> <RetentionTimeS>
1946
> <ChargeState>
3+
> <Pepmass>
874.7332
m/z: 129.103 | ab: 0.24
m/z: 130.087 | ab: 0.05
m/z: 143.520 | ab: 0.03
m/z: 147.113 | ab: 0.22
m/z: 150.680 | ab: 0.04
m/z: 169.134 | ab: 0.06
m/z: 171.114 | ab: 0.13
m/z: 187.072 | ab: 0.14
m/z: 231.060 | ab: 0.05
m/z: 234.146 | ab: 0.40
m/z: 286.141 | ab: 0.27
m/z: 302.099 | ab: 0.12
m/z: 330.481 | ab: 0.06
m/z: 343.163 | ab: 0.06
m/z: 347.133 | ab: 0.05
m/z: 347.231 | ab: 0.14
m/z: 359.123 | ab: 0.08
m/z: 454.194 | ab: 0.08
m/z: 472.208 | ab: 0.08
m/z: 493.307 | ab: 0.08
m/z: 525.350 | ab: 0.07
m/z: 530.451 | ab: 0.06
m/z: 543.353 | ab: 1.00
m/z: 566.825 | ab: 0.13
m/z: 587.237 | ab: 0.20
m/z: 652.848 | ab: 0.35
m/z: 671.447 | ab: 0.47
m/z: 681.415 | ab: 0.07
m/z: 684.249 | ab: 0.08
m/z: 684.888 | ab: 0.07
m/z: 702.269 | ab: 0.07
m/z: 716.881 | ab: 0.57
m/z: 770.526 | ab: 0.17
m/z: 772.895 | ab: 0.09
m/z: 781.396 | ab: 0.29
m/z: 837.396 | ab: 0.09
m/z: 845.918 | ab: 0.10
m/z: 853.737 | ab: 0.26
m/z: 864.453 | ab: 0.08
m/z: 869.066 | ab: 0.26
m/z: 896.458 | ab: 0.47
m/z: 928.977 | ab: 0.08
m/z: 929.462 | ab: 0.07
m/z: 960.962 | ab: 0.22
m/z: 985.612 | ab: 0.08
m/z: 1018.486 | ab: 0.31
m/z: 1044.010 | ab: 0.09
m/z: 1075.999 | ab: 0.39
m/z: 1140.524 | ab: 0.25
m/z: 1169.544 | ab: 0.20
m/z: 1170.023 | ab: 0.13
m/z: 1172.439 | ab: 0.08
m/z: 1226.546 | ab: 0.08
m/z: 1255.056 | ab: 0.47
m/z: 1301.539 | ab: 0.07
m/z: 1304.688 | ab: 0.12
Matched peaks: y1 +K 147.11, y2 +S 234.15, y3 +L 347.23, y5 +PV 543.35, y6 +K 671.45, y7 +V 770.53, y9 +SQ 985.61, y9 2+ 493.31, y10 2+ +M[+15.9949] 566.83, y12 +GD 1304.69, y12 2+ 652.85, y14 2+ +GA 716.88, y15 2+ +E 781.40, y16 2+ +E 845.92, y17 2+ +T 896.46, y18 2+ +E 960.96, y19 2+ +D 1018.49, y20 2+ +D 1076.00, y21 2+ +E 1140.52, y23 2+ +DG 1226.55, y24 2+ +G 1255.06, b2 +IG 171.11, b3 +D 286.14, b4 +G 343.16, b5 +E 472.21, b6 +D 587.24, b7 +D 702.27, y1-H2O 129.10, y1-NH3 130.09, y5-H2O 525.35, y15-NH3 2+ 772.90, y16-NH3 2+ 837.40, y17-CH4SO 2+ 864.45, b5-H2O 454.19, b7-H2O 684.25, b11-H2O 1172.44, p-NH3 3+ 869.07, internal GE 187.07, internal DGE 302.10, internal GDGE 359.12
Peptide: IGDGEDDETEEGAGDM[+15.9949]SQVKPVLSK
Confidence: confident, 99%
PTMs: oxidation on M16; Matched intensity: 86%; Backbone bonds with an ion: 20 of 24; Source protein: C-Jun-amino-terminal kinase-interacting protein 3 (MAPK8IP3, Q9UPT6); Position in protein: 1296-1320; Species: Homo sapiens; Observed mass: 2621.178 Da; Order not shown by the fragments: G12-A13, G14-D15, S17-Q18, P21-V22

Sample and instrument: The sample originates from Homo sapiens. The protease here was trypsin. The fragmentation method was HCD.